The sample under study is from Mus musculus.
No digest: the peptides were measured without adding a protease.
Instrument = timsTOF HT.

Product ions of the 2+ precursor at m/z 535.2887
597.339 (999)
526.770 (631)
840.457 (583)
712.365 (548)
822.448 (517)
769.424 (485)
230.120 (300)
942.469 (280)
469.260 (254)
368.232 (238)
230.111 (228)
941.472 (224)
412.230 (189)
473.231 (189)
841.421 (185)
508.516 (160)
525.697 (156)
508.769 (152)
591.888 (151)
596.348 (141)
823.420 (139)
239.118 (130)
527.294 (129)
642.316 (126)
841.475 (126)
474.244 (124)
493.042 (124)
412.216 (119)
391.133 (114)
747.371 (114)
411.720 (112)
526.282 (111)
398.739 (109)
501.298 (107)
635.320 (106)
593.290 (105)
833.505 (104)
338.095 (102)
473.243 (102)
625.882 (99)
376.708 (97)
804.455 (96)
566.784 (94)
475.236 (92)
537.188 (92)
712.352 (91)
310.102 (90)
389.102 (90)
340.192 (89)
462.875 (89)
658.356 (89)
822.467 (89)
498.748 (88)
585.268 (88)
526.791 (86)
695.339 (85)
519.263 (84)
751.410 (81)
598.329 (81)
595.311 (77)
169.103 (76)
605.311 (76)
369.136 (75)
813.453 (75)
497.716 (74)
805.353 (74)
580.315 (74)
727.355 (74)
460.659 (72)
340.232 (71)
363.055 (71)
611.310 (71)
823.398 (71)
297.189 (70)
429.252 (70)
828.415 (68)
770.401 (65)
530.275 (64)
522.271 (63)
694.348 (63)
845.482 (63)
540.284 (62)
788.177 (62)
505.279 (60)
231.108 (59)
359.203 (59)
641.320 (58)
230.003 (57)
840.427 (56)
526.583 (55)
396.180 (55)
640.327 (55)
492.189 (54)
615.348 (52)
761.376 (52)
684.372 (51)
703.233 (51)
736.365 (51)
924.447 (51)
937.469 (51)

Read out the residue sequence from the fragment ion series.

The precursor at m/z 535.2887 with charge 2+ has a neutral mass of 1068.563 Da.

y series read C-terminus first; origin at water plus a proton (19.018):
y2 230.111: +211.093 = maybe N + P; order not shown
y4 429.252: +199.141 = maybe A + K; order not shown
y6 597.339: +168.087 = maybe A + P; order not shown
y7 712.365: +115.026 = D
y8 840.427: +128.062 = Q
y9 941.472: +101.045 = T
MH+ minus the last y ion: 128.10 = K

In the b series, reading runs from the N-terminus and begins at a proton (1.007):
b(n) 473.231: +472.224 = residues not identified by this step
b(n) 641.320: +168.089 = maybe A + P; order not shown
b(n) 769.424: +128.104 = K
b(n) 840.457: +71.033 = A
Subtracting water and the last b ion from MH+: 211.10 = maybe N + P; order not shown

The steps fix KTQD(168.089 Da)KA(211.093 Da), where a mass stands for residues that they leave open.

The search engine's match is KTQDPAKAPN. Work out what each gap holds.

- PA: calculated 168.090, observed 168.089
- PN: calculated 211.096, observed 211.093
Its calculated mass is 1068.556 Da, and the precursor gives 1068.563.

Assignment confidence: 99%
Assigned peaks: 230.111 y2, 340.192 b3-H2O, 368.232 int. PAKA, 376.708 b7-NH3 2+, 411.720 b8-H2O 2+, 412.216 y4-NH3, 429.252 y4, 469.260 b9 2+, 473.231 b4, 526.282 precursor-H2O 2+, 526.770 precursor-NH3 2+, 580.315 y6-NH3, 597.339 y6, 641.320 b6, 694.348 y7-H2O, 695.339 y7-NH3, 712.365 y7, 751.410 b7-H2O, 769.424 b7, 822.448 b8-H2O, 823.398 y8-NH3, 823.420 b8-NH3, 840.427 y8, 840.457 b8, 924.447 y9-NH3, 941.472 y9